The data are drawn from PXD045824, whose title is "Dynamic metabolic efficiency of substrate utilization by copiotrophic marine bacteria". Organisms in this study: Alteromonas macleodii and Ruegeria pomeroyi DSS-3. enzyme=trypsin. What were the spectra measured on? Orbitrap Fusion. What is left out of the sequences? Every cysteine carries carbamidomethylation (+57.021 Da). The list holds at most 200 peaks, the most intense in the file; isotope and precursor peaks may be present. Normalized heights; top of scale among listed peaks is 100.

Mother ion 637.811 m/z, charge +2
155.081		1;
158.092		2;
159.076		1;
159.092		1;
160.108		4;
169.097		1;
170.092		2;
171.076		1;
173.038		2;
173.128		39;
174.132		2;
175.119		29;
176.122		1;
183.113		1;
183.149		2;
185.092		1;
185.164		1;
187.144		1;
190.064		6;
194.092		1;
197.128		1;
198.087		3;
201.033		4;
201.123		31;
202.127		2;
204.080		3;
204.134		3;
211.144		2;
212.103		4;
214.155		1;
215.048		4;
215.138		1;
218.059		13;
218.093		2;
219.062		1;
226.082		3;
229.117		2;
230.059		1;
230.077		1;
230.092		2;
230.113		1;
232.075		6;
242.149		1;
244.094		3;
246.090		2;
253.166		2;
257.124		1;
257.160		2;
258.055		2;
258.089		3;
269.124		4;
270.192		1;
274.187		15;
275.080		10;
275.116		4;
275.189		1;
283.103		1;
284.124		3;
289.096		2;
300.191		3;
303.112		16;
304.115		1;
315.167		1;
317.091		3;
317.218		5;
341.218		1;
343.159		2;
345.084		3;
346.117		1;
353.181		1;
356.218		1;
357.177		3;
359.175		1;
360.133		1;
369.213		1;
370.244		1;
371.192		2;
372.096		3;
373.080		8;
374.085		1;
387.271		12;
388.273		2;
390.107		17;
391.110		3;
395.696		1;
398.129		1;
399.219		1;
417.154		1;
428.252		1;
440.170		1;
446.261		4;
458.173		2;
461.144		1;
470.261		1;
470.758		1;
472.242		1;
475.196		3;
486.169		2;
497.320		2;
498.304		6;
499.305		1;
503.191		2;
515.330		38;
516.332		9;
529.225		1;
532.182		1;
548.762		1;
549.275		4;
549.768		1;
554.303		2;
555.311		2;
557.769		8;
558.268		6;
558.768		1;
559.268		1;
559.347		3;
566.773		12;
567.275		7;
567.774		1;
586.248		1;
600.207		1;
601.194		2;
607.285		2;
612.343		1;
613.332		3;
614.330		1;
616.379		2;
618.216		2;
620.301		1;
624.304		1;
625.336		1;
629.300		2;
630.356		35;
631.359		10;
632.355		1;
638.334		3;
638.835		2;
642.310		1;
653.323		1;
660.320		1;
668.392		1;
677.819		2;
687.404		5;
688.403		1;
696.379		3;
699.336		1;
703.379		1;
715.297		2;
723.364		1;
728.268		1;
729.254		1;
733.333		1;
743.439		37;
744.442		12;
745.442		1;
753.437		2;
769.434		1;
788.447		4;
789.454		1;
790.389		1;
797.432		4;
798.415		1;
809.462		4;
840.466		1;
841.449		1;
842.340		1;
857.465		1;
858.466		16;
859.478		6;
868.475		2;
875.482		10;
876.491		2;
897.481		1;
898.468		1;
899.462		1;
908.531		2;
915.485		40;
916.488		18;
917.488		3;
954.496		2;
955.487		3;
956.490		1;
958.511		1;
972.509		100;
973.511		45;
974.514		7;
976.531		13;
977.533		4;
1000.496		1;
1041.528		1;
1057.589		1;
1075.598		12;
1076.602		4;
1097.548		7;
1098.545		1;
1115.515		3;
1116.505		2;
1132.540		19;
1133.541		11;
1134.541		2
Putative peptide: AACGGDLDQLVR
Match confidence: almost certain
Mods: only the fixed ones
Molecular formula: C51H87N17O19S
Intensity explained: 68%
Bond coverage: 10 of 11
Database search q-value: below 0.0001
Protein: Endoribonuclease L-PSP family protein (SPO3730, Q5LM34)
Peaks accounted for: {"158.092": "y1-NH3", "175.119": "y1", "176.122": "y1 isotope", "190.064": "internal-CG-CO", "201.123": "internal-DL-CO", "202.127": "internal-DL-CO isotope", "204.080": "internal-AC-CO", "214.155": "internal-QL-CO", "218.059": "internal-CG", "219.062": "internal-CG isotope", "229.117": "internal-DL", "230.077": "internal-GGD", "232.075": "internal-AC", "242.149": "internal-QL", "244.094": "internal-DQ", "257.160": "y2-NH3", "274.187": "y2", "275.080": "internal-CGG", "275.116": "a3", "275.189": "y2 isotope", "289.096": "internal-ACG", "303.112": "b3", "304.115": "b3 isotope", "341.218": "internal-QLV", "343.159": "internal-GGDL", "346.117": "internal-ACGG", "357.177": "internal-LDQ", "360.133": "b4", "370.244": "y3-NH3", "387.271": "y3", "388.273": "y3 isotope", "390.107": "internal-CGGD", "391.110": "internal-CGGD isotope", "417.154": "b5", "470.261": "internal-LDQL", "497.320": "y4-H2O", "498.304": "y4-NH3", "499.305": "y4-NH3 isotope", "515.330": "y4", "516.332": "y4 isotope", "532.182": "b6", "557.769": "y10-H2O 2+", "558.268": "y10-H2O 2+ isotope", "558.768": "y10-H2O 2+ 2nd isotope", "559.268": "y10-H2O 2+ 3rd isotope", "566.773": "y10 2+", "567.275": "y10 2+ isotope", "567.774": "y10 2+ 2nd isotope", "612.343": "y5-H2O", "613.332": "y5-NH3", "614.330": "y5-NH3 isotope", "629.300": "parent-NH3 2+", "630.356": "y5", "631.359": "y5 isotope", "743.439": "y6", "744.442": "y6 isotope", "745.442": "y6 2nd isotope", "858.466": "y7", "897.481": "y8-H2O", "898.468": "y8-NH3", "915.485": "y8", "916.488": "y8 isotope", "917.488": "y8 2nd isotope", "954.496": "y9-H2O", "955.487": "y9-NH3", "956.490": "y9-NH3 isotope", "972.509": "y9", "973.511": "y9 isotope", "974.514": "y9 2nd isotope", "1115.515": "y10-NH3", "1132.540": "y10", "1133.541": "y10 isotope", "1134.541": "y10 2nd isotope"}